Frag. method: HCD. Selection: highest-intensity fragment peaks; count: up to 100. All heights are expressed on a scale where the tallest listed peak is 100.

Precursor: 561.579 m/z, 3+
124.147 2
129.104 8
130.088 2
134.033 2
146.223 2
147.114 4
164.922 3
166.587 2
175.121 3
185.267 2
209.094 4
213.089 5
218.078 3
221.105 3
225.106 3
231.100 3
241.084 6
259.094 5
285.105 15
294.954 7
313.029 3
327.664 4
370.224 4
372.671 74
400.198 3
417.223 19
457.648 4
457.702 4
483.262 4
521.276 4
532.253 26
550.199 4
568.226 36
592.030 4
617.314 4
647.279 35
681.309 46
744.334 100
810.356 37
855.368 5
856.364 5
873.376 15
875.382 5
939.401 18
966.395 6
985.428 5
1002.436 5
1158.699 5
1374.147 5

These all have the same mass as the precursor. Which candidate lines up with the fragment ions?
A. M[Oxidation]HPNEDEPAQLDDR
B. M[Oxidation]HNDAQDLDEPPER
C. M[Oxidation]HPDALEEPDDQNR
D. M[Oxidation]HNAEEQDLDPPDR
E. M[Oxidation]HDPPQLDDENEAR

It's C: M[Oxidation]HPDALEEPDDQNR. Match counts for b and y ions: 2 for A, 2 for B, 12 for C, 2 for D and 2 for E.

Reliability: 99%
Ion assignments:
  175.12 y1 +R
  417.22 y3 +QN
  532.25 y4 +D
  647.28 y5 +D
  744.33 y6 +P
  372.67 y6++
  873.38 y7 +E
  285.11 b2 +M[Oxidation]H
  568.23 b5 +PDA
  681.31 b6 +L
  810.36 b7 +E
  939.40 b8 +E
  400.20 y3-NH3
  855.37 y7-H2O
  221.11 b2-CH4SO
  617.31 b6-CH4SO
  213.09 internal-PD
  231.10 internal-EE-CO
  241.08 internal-EE-H2O
  259.09 internal-EE
  856.36 y7-H2O M+1